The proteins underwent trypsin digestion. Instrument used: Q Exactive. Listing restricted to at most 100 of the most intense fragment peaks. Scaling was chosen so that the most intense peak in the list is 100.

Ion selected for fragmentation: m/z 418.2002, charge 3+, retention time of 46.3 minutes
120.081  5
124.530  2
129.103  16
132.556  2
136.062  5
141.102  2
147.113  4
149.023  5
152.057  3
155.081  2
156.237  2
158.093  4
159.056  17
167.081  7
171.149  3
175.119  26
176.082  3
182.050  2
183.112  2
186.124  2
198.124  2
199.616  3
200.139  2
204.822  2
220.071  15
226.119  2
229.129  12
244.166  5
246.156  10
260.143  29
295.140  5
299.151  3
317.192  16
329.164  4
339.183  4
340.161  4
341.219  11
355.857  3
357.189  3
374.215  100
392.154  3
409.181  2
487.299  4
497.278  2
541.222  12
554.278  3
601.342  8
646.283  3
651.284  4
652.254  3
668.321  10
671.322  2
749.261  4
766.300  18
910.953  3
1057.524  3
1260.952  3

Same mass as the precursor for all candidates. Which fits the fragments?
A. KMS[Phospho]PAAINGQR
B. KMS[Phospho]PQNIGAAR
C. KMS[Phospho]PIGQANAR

Selected: B, KMS[Phospho]PQNIGAAR. Tally of matched b and y ions: 2 for A, 9 for B and 3 for C.

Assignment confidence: firm
What each peak is: y1-NH3 158.093, y1 175.119, int. PQ-CO 198.124, int. PQ 226.119, y2-NH3 229.129, y2 246.156, b2 260.143, y3 317.192, b3-H3PO4 329.164, int. PQN 340.161, y4-NH3 357.189, y4 374.215, y5 487.299, b5-H3PO4 554.278, y6 601.342, b5 652.254, b6-H3PO4 668.321, b6 766.300